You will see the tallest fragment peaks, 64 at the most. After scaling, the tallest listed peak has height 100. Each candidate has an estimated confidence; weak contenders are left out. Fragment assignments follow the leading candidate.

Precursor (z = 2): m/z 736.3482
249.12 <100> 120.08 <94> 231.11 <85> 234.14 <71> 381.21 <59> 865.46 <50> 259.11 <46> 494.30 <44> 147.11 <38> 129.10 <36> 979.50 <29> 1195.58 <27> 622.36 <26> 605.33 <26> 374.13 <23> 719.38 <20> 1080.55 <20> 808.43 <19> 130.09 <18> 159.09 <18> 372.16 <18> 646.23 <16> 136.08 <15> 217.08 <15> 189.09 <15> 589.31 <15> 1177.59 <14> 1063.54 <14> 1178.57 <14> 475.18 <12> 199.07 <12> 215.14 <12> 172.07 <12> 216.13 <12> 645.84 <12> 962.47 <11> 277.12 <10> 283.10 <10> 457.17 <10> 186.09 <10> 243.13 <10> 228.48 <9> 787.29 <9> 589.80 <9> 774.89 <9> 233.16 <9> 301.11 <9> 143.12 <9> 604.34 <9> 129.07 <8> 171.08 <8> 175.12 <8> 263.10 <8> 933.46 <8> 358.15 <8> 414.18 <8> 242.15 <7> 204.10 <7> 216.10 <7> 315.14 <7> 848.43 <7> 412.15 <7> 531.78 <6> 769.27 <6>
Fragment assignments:
147.11 y_1
234.14 y_2
381.21 y_3
494.30 y_4
622.36 y_5
808.43 y_6
865.46 y_7
979.50 y_8
1080.55 y_9
1195.58 y_10
277.12 b_2
129.10 y_1-H2O
130.09 y_1-NH3
216.13 y_2-H2O
604.34 y_5-H2O
605.33 y_5-NH3
848.43 y_7-NH3
962.47 y_8-NH3
259.11 b_2-H2O
374.13 b_3-H2O
249.12 a_2
172.07 int NG
189.09 int DT-CO
199.07 int DT-H2O
216.10 int TN
217.08 int DT
242.15 int QL
263.10 int FD
315.14 int WQ
358.15 int NGW
372.16 int GWQ
120.08 F immonium
159.09 W immonium
Possible sequences: {"EFDTNGWQLFSK": "99%"}
Calculated monoisotopic mass: 1470.6779 Da; Precursor mass error: +2.7 ppm; Explained intensity: 69%; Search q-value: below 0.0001; Organism: Homo sapiens; Observed mass: 1470.682 Da

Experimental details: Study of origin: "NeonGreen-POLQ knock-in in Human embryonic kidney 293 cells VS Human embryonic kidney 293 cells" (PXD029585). In terms of species, the sample is from Homo sapiens. Experimental condition: strain: HEK-293T; material: nuclear extract; extract: mNeonGreen-Trap immunoprecipitation. Protease: trypsin. Spectra were recorded on Orbitrap Exploris 480 using HCD fragmentation.